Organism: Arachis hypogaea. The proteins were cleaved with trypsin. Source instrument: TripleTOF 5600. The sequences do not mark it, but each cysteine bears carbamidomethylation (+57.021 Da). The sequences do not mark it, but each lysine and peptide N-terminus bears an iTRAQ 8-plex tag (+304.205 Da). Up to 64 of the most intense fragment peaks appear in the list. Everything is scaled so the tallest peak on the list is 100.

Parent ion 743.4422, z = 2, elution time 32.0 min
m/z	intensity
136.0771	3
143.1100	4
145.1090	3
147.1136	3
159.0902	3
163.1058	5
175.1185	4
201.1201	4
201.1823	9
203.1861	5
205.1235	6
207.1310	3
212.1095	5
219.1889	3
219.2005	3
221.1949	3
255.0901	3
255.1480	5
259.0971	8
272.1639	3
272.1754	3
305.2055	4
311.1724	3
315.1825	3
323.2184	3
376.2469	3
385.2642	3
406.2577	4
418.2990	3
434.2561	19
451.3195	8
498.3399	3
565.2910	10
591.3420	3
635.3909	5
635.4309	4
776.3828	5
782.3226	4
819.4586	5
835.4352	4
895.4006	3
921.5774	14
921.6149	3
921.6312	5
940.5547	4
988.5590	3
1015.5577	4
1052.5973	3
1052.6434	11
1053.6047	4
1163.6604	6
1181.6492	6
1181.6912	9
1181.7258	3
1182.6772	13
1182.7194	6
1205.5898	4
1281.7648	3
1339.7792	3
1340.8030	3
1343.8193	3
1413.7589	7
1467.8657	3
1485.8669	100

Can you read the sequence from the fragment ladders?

The neutral mass of the precursor (m/z 743.4422, 2+) is 1484.870 Da.

y series from the C-terminal end, starting value H2O + H+ (19.018):
y1 175.1185: +156.1007 = R
y2 272.1754: +97.0569 = P
y4 498.3399: +226.1645 = perhaps L/I + L/I
y ion 921.5774: +423.2375 = a gap, left open
Gap between the last y ion and the whole peptide (MH+): 564.30 = a gap that could be E + M, after taking off the terminal +304.21

From the N-terminus, the b series, with one proton (1.007) as its origin:
b1 434.2561: +433.2488 = E with the terminal +304.21
b2 565.2910: +131.0349 = M
b4 776.3828: +211.0918 = a gap that could be N + P

From b 776.3828, y 498.3399 and the neutral mass: 212.16 = a gap that could be L/I + V

That gives EM(211.0918 Da)(212.16 Da)(226.1645 Da)PR; these steps do not settle the rest.

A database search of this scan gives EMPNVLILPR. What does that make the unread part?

The gap of 211.0918 is PN, calculated 211.096.
The gap of 212.16 is VL, calculated 212.152.
The gap of 226.1645 is IL, calculated 226.168.
Peptide mass: 1484.869 Da (calculated).

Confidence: near certain, 99%
Assigned peaks:
y1	175.1185
y2	272.1754
y4	498.3399
y8	921.5774
y9	1052.6434
b1	434.2561
b2	565.2910
b4	776.3828
b6	988.5590
y2-NH3	255.1480
a1	406.2577
prec	1485.8669